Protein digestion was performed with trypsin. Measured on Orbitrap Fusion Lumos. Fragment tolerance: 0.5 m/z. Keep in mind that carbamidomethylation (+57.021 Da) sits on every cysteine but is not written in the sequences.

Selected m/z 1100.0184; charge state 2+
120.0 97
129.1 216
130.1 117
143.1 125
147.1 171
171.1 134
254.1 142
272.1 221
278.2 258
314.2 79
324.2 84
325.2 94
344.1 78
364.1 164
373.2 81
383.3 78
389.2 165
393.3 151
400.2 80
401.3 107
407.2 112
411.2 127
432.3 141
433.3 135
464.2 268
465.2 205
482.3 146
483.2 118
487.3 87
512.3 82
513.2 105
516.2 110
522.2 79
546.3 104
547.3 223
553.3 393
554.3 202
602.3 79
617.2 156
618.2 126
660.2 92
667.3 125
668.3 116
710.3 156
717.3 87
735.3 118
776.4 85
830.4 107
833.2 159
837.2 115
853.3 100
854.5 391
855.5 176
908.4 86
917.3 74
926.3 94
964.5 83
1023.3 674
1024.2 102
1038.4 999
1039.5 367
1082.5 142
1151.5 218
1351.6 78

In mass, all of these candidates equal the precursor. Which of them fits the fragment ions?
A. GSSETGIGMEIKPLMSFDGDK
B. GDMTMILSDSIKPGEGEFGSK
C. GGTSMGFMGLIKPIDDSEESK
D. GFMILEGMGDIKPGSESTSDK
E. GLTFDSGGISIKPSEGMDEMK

GLTFDSGGISIKPSEGMDEMK, listed as E. Count of matched b and y ions: 2 for A, 4 for B, 2 for C, 2 for D and 14 for E.

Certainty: 0.90
Lower-ranked matches: GLTFDSGGISIKPAEGM[Oxidation]DEMK [0.10]
Ions assigned (top candidate):
| m/z | ion |
|---|---|
| 147.1 | y1 |
| 278.2 | y2 |
| 407.2 | y3 |
| 522.2 | y4 |
| 710.3 | y6 |
| 926.3 | y8 |
| 1023.3 | y9 |
| 1151.5 | y10 |
| 1351.6 | y12 |
| 964.5 | y18(2+) |
| 171.1 | b2 |
| 272.1 | b3 |
| 735.3 | b8 |
| 129.1 | y1-H2O |
| 389.2 | y3-H2O |
| 908.4 | y8-H2O |
| 254.1 | b3-H2O |
| 516.2 | b5-H2O |
| 660.2 | b7-H2O |
| 717.3 | b8-H2O |
| 830.4 | b9-H2O |
| 917.3 | b10-H2O |
| 143.1 | a2 |
| 120.0 | imm(F) |
| 1024.2 | y9 isotope |